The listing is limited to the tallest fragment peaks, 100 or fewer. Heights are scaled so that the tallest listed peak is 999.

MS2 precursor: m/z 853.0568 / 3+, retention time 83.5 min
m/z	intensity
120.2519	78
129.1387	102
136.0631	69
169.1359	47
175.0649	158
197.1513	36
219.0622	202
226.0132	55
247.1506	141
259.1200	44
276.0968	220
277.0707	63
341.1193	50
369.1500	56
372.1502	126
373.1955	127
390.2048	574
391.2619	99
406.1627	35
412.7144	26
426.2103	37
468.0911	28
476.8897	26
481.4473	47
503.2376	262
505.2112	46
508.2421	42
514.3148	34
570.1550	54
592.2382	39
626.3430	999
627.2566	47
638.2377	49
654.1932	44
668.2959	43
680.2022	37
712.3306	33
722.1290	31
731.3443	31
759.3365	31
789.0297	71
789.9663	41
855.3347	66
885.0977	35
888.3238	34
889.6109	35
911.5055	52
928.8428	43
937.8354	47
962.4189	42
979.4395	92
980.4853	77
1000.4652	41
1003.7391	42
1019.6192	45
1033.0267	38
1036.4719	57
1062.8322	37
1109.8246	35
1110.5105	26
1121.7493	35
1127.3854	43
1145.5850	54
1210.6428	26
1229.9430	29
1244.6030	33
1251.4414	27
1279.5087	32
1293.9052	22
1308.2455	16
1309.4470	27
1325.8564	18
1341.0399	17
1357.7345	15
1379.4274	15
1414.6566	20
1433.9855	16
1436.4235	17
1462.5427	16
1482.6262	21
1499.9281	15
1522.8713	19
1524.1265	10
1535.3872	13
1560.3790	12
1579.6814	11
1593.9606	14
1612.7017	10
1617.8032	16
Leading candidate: VFEEYKDFSTQFGPVEC(triox)LNTR, 0.35
Fragment annotation: 390.2048 (y3), 979.4395 (y8), 1036.4719 (y9), 247.1506 (b2), 505.2112 (b4), 668.2959 (b5), 373.1955 (y3-NH3), 962.4189 (y8-NH3), 1482.6262 (y13-NH3)

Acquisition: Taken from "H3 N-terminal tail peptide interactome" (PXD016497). The analysed material came from Xenopus laevis. Experimental condition: material: egg extract; extract: biotinylated H3.3 N-terminal tail peptide pull-down, streptavidin beads. The proteins had been digested by trypsin. Spectra were recorded on Orbitrap Fusion using HCD fragmentation.